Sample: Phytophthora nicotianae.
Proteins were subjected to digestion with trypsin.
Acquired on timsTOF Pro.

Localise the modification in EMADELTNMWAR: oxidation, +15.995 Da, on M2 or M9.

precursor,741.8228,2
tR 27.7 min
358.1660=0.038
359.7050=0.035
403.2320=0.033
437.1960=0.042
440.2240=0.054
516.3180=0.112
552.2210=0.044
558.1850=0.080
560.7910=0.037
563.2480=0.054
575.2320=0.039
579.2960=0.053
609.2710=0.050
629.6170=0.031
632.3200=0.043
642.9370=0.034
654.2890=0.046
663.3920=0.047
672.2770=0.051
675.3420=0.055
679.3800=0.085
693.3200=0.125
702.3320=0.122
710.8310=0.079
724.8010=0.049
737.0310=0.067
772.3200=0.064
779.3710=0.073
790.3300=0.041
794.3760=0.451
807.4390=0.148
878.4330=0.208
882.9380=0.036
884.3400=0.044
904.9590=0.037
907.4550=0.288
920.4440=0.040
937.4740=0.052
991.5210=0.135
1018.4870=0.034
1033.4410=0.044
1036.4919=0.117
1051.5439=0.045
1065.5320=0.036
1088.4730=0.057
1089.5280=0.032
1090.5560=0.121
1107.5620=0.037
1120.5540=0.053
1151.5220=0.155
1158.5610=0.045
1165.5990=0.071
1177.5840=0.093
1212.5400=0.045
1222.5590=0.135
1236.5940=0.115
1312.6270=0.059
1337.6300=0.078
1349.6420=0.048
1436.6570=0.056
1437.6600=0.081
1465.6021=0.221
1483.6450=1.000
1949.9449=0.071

The signal assigned to y6 at 794.3760, y7 at 907.4550 and y9 at 1151.5220 is compatible with M9 and not with M2. It is on M9, making the peptide EMADELTNM(ox)WAR.

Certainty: confident, 99%
Ion assignments: 358.1660 [int. DEL], 558.1850 [b5-H2O], 693.3200 [y5], 772.3200 [b7-H2O], 790.3300 [b7], 794.3760 [y6], 907.4550 [y7], 1018.4870 [y8-H2O], 1036.4919 [y8], 1151.5220 [y9], 1158.5610 [y10-CH4SO], 1222.5590 [y10]